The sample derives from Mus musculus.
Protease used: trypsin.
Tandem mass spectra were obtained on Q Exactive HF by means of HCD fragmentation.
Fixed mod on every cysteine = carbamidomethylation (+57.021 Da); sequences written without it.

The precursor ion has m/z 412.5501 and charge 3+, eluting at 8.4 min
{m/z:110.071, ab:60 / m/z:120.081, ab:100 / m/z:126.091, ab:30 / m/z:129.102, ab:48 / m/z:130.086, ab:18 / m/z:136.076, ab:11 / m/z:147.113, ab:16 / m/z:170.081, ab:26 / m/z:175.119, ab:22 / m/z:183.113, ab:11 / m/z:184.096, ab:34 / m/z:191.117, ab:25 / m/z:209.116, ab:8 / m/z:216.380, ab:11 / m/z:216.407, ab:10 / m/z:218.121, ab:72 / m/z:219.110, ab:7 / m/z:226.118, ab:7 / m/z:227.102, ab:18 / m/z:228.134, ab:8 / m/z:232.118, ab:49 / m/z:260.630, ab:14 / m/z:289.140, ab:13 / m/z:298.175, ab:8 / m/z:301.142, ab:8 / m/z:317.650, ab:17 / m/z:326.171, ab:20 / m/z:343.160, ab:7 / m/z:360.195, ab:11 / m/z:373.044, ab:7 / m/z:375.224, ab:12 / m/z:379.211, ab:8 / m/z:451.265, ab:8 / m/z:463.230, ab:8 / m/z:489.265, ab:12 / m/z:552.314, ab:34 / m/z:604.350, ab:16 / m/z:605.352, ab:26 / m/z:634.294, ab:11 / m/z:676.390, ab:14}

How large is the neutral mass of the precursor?
Taking the proton mass 1.00728 off the m/z and then multiplying by 3 gives 1234.628 Da.

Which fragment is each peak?
y1 147.113, y3 375.224, b3 463.230, b3(2+) 232.118, b4(2+) 260.630, b5(2+) 289.140, b6 634.294, b6(2+) 317.650, y1-H2O 129.102, y1-NH3 130.086, imm H 110.071

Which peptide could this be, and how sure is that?
HK(succ)PGGGQVEVK
Est. probability: 0.90
Alternatives: none